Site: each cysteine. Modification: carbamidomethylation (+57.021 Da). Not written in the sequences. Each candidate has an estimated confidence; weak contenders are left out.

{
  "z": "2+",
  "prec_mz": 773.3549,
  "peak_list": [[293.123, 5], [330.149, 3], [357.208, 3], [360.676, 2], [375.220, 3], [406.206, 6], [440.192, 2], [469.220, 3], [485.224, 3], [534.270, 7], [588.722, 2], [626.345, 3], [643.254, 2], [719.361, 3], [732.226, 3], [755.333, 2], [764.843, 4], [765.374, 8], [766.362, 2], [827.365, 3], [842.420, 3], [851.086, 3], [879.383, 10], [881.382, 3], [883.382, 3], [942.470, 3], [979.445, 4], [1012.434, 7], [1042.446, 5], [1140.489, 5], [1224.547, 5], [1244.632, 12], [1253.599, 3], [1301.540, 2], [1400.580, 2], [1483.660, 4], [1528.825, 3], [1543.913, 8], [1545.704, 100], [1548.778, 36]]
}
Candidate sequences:
1. [Delta:H(2)C(2)]-HELQANCYEEVK (85%)
PTMs: an acetaldehyde adduct on the N-terminus; Theoretical neutral mass: 1544.6929 Da; Protein: Cofilin-1 (CFL1, P23528); Residues: 133-144; Taxon: Homo sapiens; Residues whose order the peaks leave open: H1-E2, A5-N6, E10-K12
Assignments: y3 = 375.22; y6 = 827.37; y8 = 1012.43; y9 = 1140.49; y10 = 1253.60; b2 = 293.12; b3 = 406.21; b4 = 534.27; b6 = 719.36; b7 = 879.38; b7^2 = 440.19; b8 = 1042.45; y3-H2O = 357.21; parent-NH3^2 = 764.84; parent = 1545.70

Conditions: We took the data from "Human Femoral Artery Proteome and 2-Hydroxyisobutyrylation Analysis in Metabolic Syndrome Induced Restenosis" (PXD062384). The sample was prepared from Homo sapiens. Protease used: trypsin. Recorded on timsTOF Pro. The peak lists were processed by MaxQuant, which moves fragments of known charge to their 1+ m/z.